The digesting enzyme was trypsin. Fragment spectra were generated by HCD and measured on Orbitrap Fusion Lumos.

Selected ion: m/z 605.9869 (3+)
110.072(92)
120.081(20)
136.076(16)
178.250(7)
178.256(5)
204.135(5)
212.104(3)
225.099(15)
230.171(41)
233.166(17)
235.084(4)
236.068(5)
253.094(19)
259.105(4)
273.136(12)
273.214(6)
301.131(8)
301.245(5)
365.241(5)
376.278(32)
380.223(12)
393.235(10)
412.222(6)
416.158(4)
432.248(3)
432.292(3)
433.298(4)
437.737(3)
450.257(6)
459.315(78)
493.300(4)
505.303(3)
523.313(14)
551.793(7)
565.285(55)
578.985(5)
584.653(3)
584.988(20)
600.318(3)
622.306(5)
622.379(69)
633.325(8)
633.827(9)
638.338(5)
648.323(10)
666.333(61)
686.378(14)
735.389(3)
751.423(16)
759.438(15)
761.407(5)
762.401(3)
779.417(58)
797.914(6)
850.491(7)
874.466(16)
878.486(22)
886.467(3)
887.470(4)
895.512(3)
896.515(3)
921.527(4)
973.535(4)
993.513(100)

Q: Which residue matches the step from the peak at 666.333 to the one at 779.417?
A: They sit 113.084 apart, and that matches leucine or isoleucine (L/I) (residue mass 113.084).

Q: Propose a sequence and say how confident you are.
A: (tmt)-YGDTLVDHYM(ox)K(tmt)
Certainty: firm

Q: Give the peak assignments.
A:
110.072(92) Imm-H
120.081(20) n/a
136.076(16) Imm-Y
178.250(7) n/a
178.256(5) n/a
204.135(5) n/a
212.104(3) n/a
225.099(15) internal DH-28
230.171(41) intact tag
233.166(17) n/a
235.084(4) n/a
236.068(5) n/a
253.094(19) internal DH
259.105(4) n/a
273.136(12) internal HY-28
273.214(6) n/a
301.131(8) internal HY
301.245(5) n/a
365.241(5) a1
376.278(32) y1
380.223(12) y4-64^2
393.235(10) b1
412.222(6) y4^2
416.158(4) internal DHY
432.248(3) b2-18
432.292(3) n/a
433.298(4) n/a
437.737(3) n/a
450.257(6) b2
459.315(78) y2-64
493.300(4) n/a
505.303(3) y2-18
523.313(14) y2
551.793(7) n/a
565.285(55) b3
578.985(5) n/a
584.653(3) parent-64^3
584.988(20) n/a
600.318(3) n/a
622.306(5) n/a
622.379(69) y3-64
633.325(8) n/a
633.827(9) n/a
638.338(5) a4
648.323(10) b4-18
666.333(61) b4
686.378(14) y3
735.389(3) n/a
751.423(16) a5
759.438(15) y4-64
761.407(5) b5-18
762.401(3) n/a
779.417(58) b5
797.914(6) n/a
850.491(7) a6
874.466(16) y5-64
878.486(22) b6
886.467(3) n/a
887.470(4) n/a
895.512(3) n/a
896.515(3) n/a
921.527(4) n/a
973.535(4) y6-64
993.513(100) b7